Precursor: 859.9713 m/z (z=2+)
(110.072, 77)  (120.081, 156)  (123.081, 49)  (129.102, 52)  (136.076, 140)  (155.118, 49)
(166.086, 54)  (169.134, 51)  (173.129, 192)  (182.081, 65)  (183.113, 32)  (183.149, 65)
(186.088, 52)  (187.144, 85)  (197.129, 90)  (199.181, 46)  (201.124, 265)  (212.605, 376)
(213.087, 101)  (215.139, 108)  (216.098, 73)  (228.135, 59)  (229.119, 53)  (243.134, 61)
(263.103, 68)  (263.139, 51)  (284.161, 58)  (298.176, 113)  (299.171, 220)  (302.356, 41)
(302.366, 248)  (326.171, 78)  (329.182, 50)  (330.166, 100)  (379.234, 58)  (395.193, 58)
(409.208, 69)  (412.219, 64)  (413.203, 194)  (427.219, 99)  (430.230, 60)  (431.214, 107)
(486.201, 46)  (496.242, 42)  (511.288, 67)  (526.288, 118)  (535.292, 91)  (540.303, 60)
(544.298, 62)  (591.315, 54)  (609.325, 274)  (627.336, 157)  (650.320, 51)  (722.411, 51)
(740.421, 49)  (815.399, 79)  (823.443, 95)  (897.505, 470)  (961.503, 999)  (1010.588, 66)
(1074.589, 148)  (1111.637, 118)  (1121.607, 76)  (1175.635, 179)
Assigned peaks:
* 535.292 = y4
* 650.320 = y5 +D
* 961.503 = y8 +PTL
* 1074.589 = y9 +I
* 1175.635 = y10 +T
* 201.124 = b2 +SL
* 330.166 = b3 +E
* 431.214 = b4 +T
* 544.298 = b5 +L
* 129.102 = y1-H2O
* 897.505 = y8-CH4SO
* 1010.588 = y9-CH4SO
* 1111.637 = y10-CH4SO
* 183.113 = b2-H2O
* 413.203 = b4-H2O
* 526.288 = b5-H2O
* 627.336 = b6-H2O
* 740.421 = b7-H2O
* 173.129 = a2
* 427.219 = internal PTLD
Best hit: SLETLTIPTLDM[Oxidation]QIK [secure, 99%]
Error: +6.3 ppm
Residues whose order the peaks leave open: S1-L2, P8-L10, M12-K15

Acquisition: Organism(s): Legionella pneumophila. Proteolytic enzyme: trypsin. Mass spectrometer Q Exactive, fragmentation HCD.